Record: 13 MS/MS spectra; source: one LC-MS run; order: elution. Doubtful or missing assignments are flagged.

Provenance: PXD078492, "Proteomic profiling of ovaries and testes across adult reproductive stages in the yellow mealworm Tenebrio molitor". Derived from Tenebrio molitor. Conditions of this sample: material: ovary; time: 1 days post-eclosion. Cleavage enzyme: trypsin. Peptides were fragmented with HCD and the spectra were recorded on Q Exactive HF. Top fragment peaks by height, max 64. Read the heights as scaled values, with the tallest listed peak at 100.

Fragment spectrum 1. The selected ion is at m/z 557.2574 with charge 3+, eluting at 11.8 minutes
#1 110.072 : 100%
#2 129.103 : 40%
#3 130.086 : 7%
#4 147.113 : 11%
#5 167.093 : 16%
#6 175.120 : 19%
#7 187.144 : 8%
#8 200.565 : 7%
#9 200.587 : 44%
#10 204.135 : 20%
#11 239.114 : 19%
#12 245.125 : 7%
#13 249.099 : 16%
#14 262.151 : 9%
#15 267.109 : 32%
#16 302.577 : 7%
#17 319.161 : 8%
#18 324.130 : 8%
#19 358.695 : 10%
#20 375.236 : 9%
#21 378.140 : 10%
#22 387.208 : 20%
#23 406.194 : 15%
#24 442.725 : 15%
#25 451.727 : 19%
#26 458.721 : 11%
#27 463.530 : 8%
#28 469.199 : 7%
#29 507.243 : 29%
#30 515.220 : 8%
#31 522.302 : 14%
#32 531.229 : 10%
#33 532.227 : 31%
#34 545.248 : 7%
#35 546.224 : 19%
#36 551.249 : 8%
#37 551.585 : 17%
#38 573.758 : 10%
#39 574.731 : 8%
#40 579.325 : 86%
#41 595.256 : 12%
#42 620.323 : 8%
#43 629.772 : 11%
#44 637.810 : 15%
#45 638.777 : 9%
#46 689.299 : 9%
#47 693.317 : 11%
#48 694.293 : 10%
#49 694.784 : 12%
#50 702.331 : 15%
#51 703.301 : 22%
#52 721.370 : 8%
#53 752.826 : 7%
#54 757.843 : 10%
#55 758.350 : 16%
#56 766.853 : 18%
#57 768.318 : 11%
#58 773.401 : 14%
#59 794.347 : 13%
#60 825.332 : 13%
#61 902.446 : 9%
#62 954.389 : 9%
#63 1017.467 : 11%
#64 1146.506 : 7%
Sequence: HEEKEDEH(cam)GFISR (medium, 70%)
Assigned peaks: Imm-H 110.072, y5 579.325, b2 267.109, y6++ 387.208, a2 239.114, y7++ 451.727, y1 175.120, b8++ 546.224, y12++ 766.853, parent-NH3+++ 551.585, b2-H2O 249.099, y12-NH3++ 758.350, y7-H2O++ 442.725, y11++ 702.331, y10++ 637.810, y4 522.302, y6 773.401, b6 768.318, y8 1017.467, y11-H2O++ 693.317, y9++ 573.758, y12-H2O++ 757.843, b3-H2O 378.140, y2 262.151, y3 375.236, y7 902.446, parent-H2O+++ 551.249, EH(cam) internal 324.130, b9++ 574.731, y2-NH3 245.125, y9 1146.506

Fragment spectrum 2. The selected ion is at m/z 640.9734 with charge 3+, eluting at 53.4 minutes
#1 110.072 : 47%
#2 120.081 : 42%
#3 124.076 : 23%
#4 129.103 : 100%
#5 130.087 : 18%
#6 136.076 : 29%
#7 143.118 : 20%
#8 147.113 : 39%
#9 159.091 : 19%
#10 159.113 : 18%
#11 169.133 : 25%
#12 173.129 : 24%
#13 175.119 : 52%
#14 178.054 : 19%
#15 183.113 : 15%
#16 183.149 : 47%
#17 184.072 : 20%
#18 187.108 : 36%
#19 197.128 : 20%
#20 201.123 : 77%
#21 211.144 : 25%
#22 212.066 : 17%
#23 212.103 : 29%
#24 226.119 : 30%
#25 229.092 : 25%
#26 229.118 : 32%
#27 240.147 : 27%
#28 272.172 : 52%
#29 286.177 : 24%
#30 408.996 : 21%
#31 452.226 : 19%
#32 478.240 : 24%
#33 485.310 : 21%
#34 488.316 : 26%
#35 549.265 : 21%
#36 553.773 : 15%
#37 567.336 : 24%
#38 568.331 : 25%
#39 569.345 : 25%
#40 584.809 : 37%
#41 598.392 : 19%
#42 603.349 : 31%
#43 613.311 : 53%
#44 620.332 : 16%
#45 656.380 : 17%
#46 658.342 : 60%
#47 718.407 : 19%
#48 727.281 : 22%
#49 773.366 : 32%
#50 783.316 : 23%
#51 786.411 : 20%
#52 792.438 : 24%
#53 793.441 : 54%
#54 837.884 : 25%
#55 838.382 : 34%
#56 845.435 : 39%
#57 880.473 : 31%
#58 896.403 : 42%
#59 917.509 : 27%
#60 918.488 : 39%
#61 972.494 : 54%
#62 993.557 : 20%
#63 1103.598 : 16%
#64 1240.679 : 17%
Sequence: NNFNDPATQAEWTQKR selected as M+1 (medium, 80%)
Assigned peaks: y11++ 658.342, y1 175.119, Imm-F 120.081, y7 918.488, y14-NH3++ isotope 838.382, b2 229.092, y14-NH3++ 837.884, Imm-W 159.091, y5 718.407, b2-NH3 212.066

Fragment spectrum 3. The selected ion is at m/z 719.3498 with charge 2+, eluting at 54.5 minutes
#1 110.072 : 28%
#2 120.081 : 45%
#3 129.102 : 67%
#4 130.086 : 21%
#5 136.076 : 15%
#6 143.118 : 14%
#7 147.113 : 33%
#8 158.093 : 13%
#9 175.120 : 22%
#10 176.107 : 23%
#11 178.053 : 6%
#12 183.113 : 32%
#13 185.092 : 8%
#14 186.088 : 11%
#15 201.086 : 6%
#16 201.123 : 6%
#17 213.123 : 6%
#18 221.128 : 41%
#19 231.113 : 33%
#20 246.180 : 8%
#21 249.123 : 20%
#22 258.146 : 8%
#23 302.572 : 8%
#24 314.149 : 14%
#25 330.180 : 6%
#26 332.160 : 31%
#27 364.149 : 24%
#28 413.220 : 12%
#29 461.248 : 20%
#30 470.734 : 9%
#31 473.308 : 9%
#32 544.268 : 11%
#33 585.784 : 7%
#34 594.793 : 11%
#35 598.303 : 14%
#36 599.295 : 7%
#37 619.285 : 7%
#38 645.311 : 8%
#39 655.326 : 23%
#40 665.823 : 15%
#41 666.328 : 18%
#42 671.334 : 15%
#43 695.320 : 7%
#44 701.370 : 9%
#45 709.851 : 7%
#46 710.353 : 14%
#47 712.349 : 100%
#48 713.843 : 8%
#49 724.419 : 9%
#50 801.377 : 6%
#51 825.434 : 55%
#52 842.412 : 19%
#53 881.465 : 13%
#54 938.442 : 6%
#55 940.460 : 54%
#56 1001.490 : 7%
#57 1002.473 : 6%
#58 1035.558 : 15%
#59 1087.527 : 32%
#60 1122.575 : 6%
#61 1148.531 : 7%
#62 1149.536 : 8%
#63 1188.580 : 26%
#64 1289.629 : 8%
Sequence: FTTFDLGGHSQAR selected as M+1 (high, 99%)
Cleavages seen: 10 of 12
Assigned peaks: y7 712.349, y8 825.434, y9 940.460, Imm-F 120.081, a2 221.128, b2-H2O 231.113, y10 1087.527, b3-H2O 332.160, Imm-H 110.072, y11 1188.580, TFD internal 364.149, y6 655.326, y1 175.120, b2 249.123, y4 461.248, y5 598.303, parent-H2O++ isotope 710.353, y1-NH3 158.093, y8++ 413.220, y10++ 544.268, y11++ 594.793, y9++ 470.734, y12 1289.629, y12++ 645.311, y11-H2O++ 585.784, parent-H2O++ 709.851, y7-NH3 695.320

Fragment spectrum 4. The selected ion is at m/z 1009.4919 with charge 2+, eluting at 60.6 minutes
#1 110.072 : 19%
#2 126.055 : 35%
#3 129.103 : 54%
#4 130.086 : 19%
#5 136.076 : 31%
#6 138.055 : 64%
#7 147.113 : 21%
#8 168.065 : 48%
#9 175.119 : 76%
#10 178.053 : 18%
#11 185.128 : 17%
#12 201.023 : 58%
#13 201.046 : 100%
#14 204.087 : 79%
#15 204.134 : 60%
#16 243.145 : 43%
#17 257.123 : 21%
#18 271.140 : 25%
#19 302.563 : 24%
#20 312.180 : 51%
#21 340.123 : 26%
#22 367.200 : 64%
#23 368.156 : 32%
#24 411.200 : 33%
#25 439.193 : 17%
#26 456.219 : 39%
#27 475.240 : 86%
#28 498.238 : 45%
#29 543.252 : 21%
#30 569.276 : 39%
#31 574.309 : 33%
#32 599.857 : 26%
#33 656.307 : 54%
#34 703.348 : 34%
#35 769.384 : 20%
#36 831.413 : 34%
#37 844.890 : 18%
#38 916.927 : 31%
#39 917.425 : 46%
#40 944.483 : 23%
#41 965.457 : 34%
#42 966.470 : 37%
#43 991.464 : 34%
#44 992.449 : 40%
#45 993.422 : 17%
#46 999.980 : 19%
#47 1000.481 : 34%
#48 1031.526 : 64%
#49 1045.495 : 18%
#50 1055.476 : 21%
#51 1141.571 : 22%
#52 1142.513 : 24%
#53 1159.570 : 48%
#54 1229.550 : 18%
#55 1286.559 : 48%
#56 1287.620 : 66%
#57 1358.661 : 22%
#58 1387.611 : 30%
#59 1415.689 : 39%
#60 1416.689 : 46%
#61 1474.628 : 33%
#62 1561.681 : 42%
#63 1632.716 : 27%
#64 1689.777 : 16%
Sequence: AIGSGSEGAQQSLQEVYHR selected as M+1 (high, 99%)
Cleavages seen: 14 of 18
Assigned peaks: y3 475.240, y1 175.119, y10 1287.620, y8 1031.526, y2 312.180, y9 1159.570, y17++ isotope 917.425, y12 isotope 1416.689, y12 1415.689, y6 831.413, parent-NH3++ 1000.481, y5 703.348, y4 574.309, y17++ 916.927, Imm-Y 136.076, y7 944.483, y11 1358.661, y9-H2O 1141.571, b12-H2O 1055.476, GAQ internal 257.123, parent-H2O++ 999.980, Imm-H 110.072, y15++ 844.890, b2 185.128

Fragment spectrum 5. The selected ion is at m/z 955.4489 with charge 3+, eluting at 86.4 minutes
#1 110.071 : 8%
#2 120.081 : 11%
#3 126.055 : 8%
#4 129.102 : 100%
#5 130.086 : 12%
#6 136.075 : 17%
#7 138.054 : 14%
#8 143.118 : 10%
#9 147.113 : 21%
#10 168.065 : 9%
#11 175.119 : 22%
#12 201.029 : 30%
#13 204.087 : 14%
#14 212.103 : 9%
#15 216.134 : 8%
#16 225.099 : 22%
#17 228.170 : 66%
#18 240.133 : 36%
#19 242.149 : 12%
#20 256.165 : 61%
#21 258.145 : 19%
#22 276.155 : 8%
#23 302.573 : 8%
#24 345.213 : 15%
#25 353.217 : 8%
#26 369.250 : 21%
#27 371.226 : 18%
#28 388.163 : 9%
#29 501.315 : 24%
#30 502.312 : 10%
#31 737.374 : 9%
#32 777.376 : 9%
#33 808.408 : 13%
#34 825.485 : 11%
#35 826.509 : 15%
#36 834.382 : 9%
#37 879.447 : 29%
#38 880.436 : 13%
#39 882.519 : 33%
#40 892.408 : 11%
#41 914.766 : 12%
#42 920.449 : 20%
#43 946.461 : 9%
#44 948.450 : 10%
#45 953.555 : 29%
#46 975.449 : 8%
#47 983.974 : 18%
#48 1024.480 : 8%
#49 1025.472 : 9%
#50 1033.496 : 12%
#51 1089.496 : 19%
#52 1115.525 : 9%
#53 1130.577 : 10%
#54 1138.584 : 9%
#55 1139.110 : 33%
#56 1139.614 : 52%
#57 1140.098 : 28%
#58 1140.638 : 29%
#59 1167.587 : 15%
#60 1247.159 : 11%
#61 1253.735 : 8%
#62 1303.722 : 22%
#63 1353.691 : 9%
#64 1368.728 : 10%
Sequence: EKLC(cam)YVALDFE(cam)QEMATAASSSSLEK (very low, 15%); else EKLC(cam)YVALD(cam)FEQEMATAASSSSLEK (very low, 10%); else EKLC(cam)YVALDFEQEM(cam)ATAASSSSLEK (very low, 5%)
The fragments leave the site open.
Assigned peaks under the best match: y1-H2O 129.102, b2-H2O 240.133, y9 879.447, y1 147.113, b2 258.145, b3 371.226, Imm-Y 136.075, y8 808.408, y1-NH3 130.086, y11-H2O 1033.496, Imm-F 120.081, b12++ 777.376, y7 737.374, y2 276.155, b3-H2O 353.217

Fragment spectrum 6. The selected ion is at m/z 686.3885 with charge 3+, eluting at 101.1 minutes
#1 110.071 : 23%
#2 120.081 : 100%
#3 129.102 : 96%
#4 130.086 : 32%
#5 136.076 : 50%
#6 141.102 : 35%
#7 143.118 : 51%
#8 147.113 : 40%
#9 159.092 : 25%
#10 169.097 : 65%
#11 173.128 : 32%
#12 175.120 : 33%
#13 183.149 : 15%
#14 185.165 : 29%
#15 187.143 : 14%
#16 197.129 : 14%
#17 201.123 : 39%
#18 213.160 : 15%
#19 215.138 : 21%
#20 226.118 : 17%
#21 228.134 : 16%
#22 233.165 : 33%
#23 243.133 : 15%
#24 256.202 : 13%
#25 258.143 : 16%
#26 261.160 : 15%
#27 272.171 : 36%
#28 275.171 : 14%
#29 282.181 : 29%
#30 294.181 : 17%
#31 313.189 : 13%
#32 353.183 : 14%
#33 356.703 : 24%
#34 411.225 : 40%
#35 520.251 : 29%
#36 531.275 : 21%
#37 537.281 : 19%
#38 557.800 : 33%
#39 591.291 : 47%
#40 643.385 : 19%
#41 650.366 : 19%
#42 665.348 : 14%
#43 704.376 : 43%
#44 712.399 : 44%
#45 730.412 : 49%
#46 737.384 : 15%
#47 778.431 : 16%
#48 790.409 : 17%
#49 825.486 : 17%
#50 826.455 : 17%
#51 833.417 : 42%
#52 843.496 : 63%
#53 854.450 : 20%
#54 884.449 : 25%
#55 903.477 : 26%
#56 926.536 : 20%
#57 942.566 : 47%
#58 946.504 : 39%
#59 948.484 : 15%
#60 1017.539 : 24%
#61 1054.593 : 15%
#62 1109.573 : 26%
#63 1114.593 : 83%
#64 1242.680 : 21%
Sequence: KISSVQSIVPALELANMQK selected as M+1 (high, 99%)
Cleavages seen: 12 of 18
Assigned peaks: y1-H2O 129.102, y10 1114.593, b8 843.496, b7 730.412, y5 591.291, b9 942.566, b7-H2O 712.399, y6 704.376, y7 833.417, y1 147.113, PALE internal 411.225, y8 946.504, y10++ 557.800, y1-NH3 130.086, y4 520.251, PAL internal 282.181, y9 1017.539, b7-H2O++ 356.703, b6 643.385, b8-H2O 825.486, b8-NH3 826.455, y2-NH3 258.143, y2 275.171, b6-H2O++ 313.189

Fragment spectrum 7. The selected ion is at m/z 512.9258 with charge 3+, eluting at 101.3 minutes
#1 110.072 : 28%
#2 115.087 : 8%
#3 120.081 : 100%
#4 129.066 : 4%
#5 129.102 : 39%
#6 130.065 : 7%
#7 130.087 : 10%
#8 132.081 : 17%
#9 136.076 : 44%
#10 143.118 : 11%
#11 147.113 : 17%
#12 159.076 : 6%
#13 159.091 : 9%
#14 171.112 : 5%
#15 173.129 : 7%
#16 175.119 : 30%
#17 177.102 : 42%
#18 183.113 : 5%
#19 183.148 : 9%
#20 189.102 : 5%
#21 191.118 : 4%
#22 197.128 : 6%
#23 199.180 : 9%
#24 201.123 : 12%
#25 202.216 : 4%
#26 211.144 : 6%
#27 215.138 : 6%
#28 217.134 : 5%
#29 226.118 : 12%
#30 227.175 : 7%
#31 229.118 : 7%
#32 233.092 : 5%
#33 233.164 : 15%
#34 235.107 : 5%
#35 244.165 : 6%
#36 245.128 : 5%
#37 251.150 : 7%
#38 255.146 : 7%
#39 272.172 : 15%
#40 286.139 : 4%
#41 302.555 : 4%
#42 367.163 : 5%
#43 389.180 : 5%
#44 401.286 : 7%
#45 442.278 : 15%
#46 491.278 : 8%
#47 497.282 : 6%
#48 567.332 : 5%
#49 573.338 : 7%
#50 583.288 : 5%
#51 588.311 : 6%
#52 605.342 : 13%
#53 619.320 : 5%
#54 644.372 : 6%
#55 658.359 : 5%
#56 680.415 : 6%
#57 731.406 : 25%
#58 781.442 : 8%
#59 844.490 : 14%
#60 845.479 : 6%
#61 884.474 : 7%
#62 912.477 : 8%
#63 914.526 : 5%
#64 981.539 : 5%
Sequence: (cam)-FGYMHLSAGDLLR (low, 60%); else FGYM(cam)HLSAGDLLR (very low, 10%)
The fragments leave the site open.
Assigned peaks under the best match: Imm-F 120.081, Imm-Y 136.076, a1 177.102, y1 175.119, Imm-H 110.072, y7 731.406, y8 844.490, LS internal 201.123, LL-CO internal 199.180, y9++ 491.278, DL internal 229.118, LL internal 227.175, LS-CO internal 173.129, y3 401.286, y5 573.338, HL internal 251.150, SA internal 159.076, y6 644.372, LS-H2O internal 183.113, y9 981.539, AG internal 129.066, GDL internal 286.139

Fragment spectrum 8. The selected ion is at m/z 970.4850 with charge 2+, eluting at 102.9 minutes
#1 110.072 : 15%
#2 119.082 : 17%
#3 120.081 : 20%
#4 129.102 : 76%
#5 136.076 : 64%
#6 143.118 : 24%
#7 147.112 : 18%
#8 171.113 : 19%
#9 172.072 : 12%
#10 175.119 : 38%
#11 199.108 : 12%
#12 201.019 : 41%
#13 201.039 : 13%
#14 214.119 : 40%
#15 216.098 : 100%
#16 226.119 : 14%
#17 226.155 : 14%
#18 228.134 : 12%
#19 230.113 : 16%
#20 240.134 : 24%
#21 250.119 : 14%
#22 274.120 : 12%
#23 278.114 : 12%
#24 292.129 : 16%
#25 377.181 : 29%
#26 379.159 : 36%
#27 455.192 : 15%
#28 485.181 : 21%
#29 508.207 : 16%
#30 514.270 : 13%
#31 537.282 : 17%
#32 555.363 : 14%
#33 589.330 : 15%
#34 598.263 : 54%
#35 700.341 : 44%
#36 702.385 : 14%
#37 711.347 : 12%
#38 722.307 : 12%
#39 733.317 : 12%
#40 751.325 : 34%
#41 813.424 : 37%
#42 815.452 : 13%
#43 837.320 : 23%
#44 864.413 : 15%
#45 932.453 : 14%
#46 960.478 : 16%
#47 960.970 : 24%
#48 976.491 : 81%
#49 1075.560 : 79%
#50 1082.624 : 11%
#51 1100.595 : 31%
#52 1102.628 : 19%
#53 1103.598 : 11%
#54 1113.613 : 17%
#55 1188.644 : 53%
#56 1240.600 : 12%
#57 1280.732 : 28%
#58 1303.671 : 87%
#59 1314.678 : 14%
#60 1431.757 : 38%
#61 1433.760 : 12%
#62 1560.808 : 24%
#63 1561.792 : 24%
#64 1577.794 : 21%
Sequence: TNYEKDIVYLYQFSR selected as M+1 (high, 99%)
Cleavages seen: 11 of 14
Assigned peaks: b2 216.098, y10 1303.671, y7 976.491, y8 1075.560, Imm-Y 136.076, y9 1188.644, y5 700.341, y1 175.119, y11 1431.757, y6 813.424, b3 379.159, b6 751.325, parent-H2O++ 960.970, y12 1560.808, Imm-F 120.081, y4 537.282, b4 508.207, YQ internal 292.129, b7 864.413, NY-CO internal 250.119, b6-H2O 733.317, NY internal 278.114

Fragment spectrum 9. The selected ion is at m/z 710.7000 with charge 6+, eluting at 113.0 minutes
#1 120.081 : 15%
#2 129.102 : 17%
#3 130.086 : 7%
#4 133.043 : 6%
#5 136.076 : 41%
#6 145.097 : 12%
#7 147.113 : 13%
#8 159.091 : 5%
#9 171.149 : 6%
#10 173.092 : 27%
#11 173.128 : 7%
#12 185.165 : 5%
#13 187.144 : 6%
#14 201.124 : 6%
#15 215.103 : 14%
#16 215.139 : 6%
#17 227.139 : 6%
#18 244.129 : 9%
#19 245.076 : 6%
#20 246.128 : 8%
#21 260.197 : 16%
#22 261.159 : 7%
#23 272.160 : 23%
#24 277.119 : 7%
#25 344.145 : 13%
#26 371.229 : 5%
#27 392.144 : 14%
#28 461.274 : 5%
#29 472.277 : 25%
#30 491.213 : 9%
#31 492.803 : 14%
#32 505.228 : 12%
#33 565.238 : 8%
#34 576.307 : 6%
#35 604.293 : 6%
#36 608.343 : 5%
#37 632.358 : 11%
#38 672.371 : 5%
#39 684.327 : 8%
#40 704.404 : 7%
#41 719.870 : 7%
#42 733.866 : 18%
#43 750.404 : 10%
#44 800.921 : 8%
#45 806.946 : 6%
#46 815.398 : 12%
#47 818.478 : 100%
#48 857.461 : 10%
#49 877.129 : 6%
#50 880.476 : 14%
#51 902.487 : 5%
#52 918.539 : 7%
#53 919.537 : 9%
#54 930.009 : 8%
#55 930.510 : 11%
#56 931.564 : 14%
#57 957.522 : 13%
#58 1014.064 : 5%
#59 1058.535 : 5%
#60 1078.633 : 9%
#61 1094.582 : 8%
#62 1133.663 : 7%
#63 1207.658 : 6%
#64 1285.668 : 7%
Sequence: C(cam)KFEPPLFHPNVYPSGTVC(cam)LSLLDEEKDWRPAITIK selected as M+2 (fairly high, 90%)
Cleavages seen: 11 of 35
Assigned peaks: Imm-Y 136.076, b12++ 733.866, y1-H2O 129.102, y2 260.197, Imm-F 120.081, y8++ 492.803, y1 147.113, y16++ 957.522, b13++ 815.398, y14++ 857.461, b11++ 684.327, y13++ 800.921, b4 565.238, y1-NH3 130.086, a1 133.043, y17++ 1014.064, Imm-W 159.091

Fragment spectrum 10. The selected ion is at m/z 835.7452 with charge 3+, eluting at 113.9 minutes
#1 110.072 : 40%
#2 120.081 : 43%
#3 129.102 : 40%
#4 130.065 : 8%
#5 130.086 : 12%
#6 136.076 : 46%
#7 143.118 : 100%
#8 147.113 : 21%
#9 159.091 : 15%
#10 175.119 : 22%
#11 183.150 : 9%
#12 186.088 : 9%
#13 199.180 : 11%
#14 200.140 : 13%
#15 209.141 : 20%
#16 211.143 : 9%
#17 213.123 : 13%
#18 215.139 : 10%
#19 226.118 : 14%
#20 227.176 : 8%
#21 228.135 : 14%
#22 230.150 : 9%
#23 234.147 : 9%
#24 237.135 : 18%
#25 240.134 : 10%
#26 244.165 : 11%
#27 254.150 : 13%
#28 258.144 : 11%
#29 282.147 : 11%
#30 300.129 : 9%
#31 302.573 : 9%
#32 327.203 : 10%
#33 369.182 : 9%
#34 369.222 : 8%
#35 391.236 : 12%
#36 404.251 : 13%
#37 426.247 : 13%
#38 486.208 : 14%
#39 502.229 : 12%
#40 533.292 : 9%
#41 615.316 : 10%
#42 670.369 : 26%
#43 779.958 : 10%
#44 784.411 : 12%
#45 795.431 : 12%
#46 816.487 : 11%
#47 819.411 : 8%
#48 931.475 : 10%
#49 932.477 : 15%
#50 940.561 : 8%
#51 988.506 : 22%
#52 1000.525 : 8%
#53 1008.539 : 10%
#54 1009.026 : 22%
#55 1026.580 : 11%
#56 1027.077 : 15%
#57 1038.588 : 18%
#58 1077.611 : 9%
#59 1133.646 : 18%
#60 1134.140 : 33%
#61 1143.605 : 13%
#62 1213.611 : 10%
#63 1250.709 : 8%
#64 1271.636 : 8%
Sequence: GGGQWPGLGGPGGPGGPQGFNPFGPPR selected as M+3 (fairly high, 90%)
Cleavages seen: 10 of 26
Assigned peaks: Imm-F 120.081, y6 670.369, y9 988.506, y1 175.119, y8 isotope 932.477, Imm-W 159.091, GLG internal 228.135, b5 486.208, y4 426.247, y7 784.411, y11 1213.611, y8 931.475, b4 300.129, y3 369.222

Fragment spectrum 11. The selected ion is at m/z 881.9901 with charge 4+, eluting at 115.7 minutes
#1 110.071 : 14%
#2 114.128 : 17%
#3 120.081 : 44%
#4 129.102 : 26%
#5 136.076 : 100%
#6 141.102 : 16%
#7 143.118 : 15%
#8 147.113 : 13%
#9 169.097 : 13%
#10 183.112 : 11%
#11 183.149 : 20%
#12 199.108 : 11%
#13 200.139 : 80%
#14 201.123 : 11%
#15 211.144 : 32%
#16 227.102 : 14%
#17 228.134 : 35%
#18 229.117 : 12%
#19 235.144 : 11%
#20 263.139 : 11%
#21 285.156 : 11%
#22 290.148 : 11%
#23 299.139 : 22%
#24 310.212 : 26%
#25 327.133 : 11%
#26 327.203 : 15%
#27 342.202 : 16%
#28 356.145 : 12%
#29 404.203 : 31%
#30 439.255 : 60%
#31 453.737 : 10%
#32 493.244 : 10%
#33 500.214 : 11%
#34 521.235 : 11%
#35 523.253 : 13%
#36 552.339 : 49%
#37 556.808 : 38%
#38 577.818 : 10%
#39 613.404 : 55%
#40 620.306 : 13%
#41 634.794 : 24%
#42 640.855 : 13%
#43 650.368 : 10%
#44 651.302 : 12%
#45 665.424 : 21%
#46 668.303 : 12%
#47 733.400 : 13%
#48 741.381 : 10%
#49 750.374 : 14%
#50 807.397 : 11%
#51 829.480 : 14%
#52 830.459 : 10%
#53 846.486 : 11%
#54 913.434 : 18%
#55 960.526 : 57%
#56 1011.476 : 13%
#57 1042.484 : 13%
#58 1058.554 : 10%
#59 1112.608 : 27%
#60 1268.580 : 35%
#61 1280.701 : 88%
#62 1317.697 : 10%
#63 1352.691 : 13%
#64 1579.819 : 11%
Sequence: NIVVSHPVNPPYYVPLVEIIPAPWTDPAVAKK selected as M+1 (fairly high, 90%)
Cleavages seen: 13 of 31
Assigned peaks: Imm-Y 136.076, y12 1280.701, a2 200.139, PLVE internal 439.255, b9 960.526, y6 613.404, PLVEI internal 552.339, y10++ 556.808, b2 228.134, PL internal 211.144, y10 1112.608, VPL internal 310.212, y1-H2O 129.102, YY-CO internal 299.139, PLVEII internal 665.424, PL-CO internal 183.149, PA-CO internal 141.102, LVE internal 342.202, b3 327.203, Imm-H 110.071, y8 829.480, PA internal 169.097, PYYV internal 523.253, y1 147.113, y12++ 640.855, PPYYV internal 620.306, VE internal 229.117, PAPWTD internal 668.303, PWTD internal 500.214, YV-CO internal 235.144, b14 1579.819, VE-CO internal 201.123, YY internal 327.133, b8 846.486, YV internal 263.139, b12 1317.697, b6 650.368, b11++ 577.818

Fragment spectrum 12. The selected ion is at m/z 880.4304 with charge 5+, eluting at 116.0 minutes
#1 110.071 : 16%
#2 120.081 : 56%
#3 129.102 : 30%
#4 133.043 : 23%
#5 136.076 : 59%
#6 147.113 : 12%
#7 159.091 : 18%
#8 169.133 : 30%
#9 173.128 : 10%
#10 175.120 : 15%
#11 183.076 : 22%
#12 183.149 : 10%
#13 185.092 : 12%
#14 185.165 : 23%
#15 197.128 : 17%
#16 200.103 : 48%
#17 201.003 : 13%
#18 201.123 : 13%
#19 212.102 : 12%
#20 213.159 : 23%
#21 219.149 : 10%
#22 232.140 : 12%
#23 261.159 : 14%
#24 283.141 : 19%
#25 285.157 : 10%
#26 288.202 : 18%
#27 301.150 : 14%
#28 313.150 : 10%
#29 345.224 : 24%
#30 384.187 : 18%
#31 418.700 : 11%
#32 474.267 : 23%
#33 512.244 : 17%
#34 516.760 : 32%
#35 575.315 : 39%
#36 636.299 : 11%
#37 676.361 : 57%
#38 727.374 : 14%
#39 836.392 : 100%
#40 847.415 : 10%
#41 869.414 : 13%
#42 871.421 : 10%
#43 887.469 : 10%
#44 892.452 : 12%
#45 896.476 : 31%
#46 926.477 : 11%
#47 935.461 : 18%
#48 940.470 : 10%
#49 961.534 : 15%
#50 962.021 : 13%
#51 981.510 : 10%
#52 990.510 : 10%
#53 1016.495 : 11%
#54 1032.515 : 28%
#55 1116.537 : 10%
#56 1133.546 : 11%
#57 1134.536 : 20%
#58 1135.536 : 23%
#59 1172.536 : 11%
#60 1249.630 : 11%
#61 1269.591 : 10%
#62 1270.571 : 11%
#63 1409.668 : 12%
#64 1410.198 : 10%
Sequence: AQTTQGPIQFYDWQGDKWVVLFSHPADFTPVC(cam)TTELGR selected as M+2 (fairly high, 90%)
Cleavages seen: 12 of 37
Assigned peaks: y7 836.392, Imm-Y 136.076, y6 676.361, Imm-F 120.081, b2 200.103, y5 575.315, y9++ 516.760, PV-CO internal 169.133, y9 1032.515, y3 345.224, VL-CO internal 185.165, Imm-C(cam) 133.043, y4 474.267, VL internal 213.159, b2-NH3 183.076, b3-H2O 283.141, Imm-W 159.091, b4-H2O 384.187, y8 935.461, PV internal 197.128, b5-H2O 512.244, Imm-H 110.071, y1 175.120, LF internal 261.159, b3 301.150, y2 232.140, y23+++ 892.452, y7++ 418.700, y10-NH3 1116.537

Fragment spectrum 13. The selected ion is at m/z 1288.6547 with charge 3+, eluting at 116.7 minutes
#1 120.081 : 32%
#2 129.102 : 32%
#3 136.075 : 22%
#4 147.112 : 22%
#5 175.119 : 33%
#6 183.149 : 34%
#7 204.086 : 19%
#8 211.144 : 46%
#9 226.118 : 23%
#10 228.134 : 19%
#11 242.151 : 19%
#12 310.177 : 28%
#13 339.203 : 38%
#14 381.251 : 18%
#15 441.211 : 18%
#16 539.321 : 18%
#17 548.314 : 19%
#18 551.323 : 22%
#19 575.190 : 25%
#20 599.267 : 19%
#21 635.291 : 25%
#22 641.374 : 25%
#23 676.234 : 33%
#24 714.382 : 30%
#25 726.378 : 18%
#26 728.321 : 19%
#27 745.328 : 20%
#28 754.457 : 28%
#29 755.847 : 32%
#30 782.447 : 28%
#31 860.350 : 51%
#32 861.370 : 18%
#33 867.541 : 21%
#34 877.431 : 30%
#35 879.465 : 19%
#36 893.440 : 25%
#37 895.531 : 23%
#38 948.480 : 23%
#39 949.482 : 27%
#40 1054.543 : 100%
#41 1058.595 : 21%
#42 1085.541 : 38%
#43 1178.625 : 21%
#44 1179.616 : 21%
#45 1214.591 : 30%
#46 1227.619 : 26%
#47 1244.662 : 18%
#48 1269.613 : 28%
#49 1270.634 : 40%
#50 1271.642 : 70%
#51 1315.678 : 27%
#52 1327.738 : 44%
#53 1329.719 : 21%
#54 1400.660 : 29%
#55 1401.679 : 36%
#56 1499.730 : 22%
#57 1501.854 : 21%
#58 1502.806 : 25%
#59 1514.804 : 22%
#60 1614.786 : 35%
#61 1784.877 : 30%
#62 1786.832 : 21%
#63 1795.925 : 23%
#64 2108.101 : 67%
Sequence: IATC(cam)GNQDPLQATTGLIPLLGIDVWEHAYYLQYK selected as M+2 (fairly high, 90%); else IATC(cam)GNQDPLQ(deam)ATTGLIPLLGIDVWEHAYYLQYK selected as M+1 (very low, 10%)
Deamidation and a 13C precursor both add about 1 Da.
Cleavages seen: 17 of 33
Assigned peaks under the best match: y17++ 1054.543, y17 2108.101, b8 860.350, PLQ internal 339.203, y8 1085.541, y12 1614.786, y1-H2O 129.102, y9 1214.591, y6 877.431, y5 714.382, y14 1784.877, y10 1400.660, b12 1269.613, y2 310.177, y15++ 949.482, y7 948.480, y4 551.323, Imm-Y 136.075, y11 1499.730, y1 147.112, b7 745.328, b6-H2O 599.267, GLIP internal 381.251